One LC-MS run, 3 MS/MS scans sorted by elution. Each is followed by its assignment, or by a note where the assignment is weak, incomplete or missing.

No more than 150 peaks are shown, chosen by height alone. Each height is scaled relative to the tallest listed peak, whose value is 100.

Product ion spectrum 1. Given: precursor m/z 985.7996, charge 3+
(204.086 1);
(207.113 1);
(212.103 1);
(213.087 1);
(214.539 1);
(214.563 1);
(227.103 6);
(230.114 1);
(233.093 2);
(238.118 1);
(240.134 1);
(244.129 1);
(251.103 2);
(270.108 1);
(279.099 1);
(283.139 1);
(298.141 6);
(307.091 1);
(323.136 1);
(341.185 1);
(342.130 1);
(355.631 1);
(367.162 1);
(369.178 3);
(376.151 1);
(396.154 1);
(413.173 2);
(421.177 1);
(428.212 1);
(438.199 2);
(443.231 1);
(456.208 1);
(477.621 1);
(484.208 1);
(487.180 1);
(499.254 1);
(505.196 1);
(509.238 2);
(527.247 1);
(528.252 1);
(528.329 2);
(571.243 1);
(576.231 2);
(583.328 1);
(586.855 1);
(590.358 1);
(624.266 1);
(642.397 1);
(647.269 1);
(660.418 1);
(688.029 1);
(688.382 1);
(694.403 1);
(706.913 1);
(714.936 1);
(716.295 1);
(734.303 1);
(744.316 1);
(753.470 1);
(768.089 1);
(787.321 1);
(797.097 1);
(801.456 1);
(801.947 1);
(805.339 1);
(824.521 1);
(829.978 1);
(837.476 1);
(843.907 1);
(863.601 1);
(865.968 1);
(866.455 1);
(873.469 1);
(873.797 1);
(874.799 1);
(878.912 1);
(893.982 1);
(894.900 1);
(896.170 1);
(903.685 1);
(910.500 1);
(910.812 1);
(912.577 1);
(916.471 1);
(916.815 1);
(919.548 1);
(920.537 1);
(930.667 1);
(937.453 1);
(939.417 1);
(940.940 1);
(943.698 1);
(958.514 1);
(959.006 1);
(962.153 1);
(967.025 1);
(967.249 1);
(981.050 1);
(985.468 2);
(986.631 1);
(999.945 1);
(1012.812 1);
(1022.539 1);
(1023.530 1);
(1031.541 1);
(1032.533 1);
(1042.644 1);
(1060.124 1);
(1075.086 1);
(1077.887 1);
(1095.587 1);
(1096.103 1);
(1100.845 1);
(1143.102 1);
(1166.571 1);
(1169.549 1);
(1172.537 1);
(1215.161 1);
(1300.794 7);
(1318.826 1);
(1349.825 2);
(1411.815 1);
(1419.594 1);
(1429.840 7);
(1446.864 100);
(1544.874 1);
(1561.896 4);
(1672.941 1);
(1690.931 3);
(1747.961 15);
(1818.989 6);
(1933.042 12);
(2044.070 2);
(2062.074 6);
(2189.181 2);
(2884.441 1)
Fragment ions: -
Best match: no peptide assigned

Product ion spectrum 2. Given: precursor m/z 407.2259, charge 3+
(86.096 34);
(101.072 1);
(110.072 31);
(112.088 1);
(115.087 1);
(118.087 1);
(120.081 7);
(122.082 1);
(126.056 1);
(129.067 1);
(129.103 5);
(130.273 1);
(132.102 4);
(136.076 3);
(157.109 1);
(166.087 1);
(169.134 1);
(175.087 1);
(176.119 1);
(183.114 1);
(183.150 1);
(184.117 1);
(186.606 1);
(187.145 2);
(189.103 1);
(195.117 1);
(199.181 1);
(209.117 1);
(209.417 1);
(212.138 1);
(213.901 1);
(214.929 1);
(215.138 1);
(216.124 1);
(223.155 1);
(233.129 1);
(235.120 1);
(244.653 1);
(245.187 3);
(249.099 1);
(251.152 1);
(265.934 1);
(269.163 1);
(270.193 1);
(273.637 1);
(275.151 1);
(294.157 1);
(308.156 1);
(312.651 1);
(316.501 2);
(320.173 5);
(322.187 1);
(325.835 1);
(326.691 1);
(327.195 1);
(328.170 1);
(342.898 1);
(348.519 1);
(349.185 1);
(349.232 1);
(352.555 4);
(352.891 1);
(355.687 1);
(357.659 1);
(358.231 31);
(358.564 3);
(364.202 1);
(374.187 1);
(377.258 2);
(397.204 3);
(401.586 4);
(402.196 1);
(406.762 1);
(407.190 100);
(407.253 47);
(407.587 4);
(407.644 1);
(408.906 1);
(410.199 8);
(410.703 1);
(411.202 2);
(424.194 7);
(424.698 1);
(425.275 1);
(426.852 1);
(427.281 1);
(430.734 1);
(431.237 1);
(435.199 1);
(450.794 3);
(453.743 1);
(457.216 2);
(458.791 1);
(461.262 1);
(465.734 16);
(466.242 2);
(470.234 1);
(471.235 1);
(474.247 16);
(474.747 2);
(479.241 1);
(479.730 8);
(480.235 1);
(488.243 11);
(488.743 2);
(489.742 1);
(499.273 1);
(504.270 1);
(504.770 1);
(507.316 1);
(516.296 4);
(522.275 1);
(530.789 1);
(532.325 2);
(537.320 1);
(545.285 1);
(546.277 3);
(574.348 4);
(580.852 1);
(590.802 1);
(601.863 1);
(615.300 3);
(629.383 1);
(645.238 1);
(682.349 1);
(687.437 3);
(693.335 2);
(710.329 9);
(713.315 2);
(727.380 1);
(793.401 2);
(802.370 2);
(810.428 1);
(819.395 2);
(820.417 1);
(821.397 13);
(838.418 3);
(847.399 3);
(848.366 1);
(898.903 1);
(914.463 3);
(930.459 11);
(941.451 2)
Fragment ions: -
Best match: unidentified

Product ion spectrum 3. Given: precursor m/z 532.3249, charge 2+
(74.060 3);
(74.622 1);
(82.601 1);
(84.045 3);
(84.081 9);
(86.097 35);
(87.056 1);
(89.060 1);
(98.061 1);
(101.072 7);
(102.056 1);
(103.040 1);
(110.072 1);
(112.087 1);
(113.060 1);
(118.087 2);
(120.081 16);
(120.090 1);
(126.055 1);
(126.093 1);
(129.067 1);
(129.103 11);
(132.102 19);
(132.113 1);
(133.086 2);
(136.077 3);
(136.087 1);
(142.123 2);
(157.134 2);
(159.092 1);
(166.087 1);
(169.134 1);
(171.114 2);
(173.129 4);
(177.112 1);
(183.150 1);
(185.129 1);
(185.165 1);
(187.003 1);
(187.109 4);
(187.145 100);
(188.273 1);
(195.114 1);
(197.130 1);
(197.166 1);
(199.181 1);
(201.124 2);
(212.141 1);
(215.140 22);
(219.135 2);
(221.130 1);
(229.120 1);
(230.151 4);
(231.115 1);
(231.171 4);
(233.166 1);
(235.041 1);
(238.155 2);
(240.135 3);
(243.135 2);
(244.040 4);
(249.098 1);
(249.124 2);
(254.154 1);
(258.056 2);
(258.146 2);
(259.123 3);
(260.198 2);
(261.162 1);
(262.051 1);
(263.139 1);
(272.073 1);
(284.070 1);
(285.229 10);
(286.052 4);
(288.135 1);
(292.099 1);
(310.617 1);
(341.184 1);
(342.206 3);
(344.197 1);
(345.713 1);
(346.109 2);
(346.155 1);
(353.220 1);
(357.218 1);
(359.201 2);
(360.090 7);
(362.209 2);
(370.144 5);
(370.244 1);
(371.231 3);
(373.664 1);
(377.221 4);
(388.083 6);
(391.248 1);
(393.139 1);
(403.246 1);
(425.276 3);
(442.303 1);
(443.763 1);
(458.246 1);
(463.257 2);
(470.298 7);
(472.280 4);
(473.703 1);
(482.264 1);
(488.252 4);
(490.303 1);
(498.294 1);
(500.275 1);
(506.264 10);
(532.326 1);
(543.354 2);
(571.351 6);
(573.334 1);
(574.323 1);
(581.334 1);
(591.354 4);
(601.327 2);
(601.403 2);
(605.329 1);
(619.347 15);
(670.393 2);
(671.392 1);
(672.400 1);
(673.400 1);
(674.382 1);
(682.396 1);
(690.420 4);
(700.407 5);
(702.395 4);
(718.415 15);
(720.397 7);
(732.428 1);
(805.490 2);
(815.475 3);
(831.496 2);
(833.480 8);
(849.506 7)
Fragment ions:
a2	187.145
imm L/I	86.097
b2	215.140
y1	132.102
imm F	120.081
FTKE internal	506.264
imm K-NH3	84.081
b7	833.480
b6	720.397
KELV internal	470.298
y7	849.506
TK internal	230.151
b5	591.354
y2	231.171
FTK internal	377.221
TKEL internal	472.280
KEL internal	371.231
a1	74.060
imm E-H2O	84.045
KE-H2O internal	240.135
ELV internal	342.206
b7-H2O	815.475
y7-H2O	831.496
EL internal	243.135
b3	362.209
FT internal	249.124
b4	463.257
KE internal	258.146
a7	805.490
LF-CO internal	233.166
LFTK internal	490.303
b2-H2O	197.130
KEL-H2O internal	353.220
FT-CO internal	221.130
LF internal	261.162
imm E	102.056
b5-NH3	574.323
parent++	532.326
TK-H2O internal	212.141
b3-H2O	344.197
FT-H2O internal	231.115
Best match: TLFTKELVL
Estimated probability: 0.95
Next best: none
Modified residues: none | Backbone bonds with an ion: 7 of 8

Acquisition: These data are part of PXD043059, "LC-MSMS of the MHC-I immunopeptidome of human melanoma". organism=Homo sapiens. Experimental condition: extract: MHC class I immunoprecipitated peptides. Digestion: none; peptides measured without protease treatment. Acquired on orbitrap.